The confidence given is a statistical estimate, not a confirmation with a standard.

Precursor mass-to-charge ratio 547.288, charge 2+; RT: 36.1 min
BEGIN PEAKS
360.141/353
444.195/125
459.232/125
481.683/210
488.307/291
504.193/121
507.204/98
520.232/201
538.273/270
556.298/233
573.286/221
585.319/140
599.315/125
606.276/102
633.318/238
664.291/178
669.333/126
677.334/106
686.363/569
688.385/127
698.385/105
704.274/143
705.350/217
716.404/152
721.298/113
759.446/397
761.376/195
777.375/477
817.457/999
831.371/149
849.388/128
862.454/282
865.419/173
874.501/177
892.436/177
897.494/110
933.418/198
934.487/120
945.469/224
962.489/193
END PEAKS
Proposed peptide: FETEVDKIL
How sure: 99%
Alternatives: none close
Mods: none; Elemental formula: C50H80N10O17; Explained intensity: 38%; Backbone bonds with an ion: 7 of 8; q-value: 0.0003; From protein: Probable ATP-dependent RNA helicase DDX47 (DDX47, Q9H0S4); Protein positions: 184-192; Organism: Homo sapiens; Neutral mass: 1092.561 Da; Stretches of unproven order: F1-E2
Identified fragments:
BEGIN PEAKS
360.141/353 b3-H2O
444.195/125 ?
459.232/125 ?
481.683/210 ?
488.307/291 y4
504.193/121 ?
507.204/98 b4
520.232/201 ?
538.273/270 p-H2O(2+)
556.298/233 ?
573.286/221 ?
585.319/140 ?
599.315/125 ?
606.276/102 b5
633.318/238 ?
664.291/178 ?
669.333/126 ?
677.334/106 ?
686.363/569 ?
688.385/127 ?
698.385/105 y6-H2O
704.274/143 ?
705.350/217 ?
716.404/152 y6
721.298/113 b6
759.446/397 ?
761.376/195 ?
777.375/477 ?
817.457/999 y7
831.371/149 b7-H2O
849.388/128 b7
862.454/282 ?
865.419/173 ?
874.501/177 ?
892.436/177 ?
897.494/110 ?
933.418/198 ?
934.487/120 a8
945.469/224 b8-NH3
962.489/193 b8
END PEAKS

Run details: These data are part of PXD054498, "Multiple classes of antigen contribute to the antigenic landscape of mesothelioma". The biological source of the sample is Homo sapiens. Experimental condition: material: pleural effusion cells; clinical group: epithelioid malignant pleural mesothelioma; extract: HLA class I peptides (W6/32 immunoprecipitation). No protease was used to prepare these peptides. Data were collected on Bruker Daltonics timsTOF series.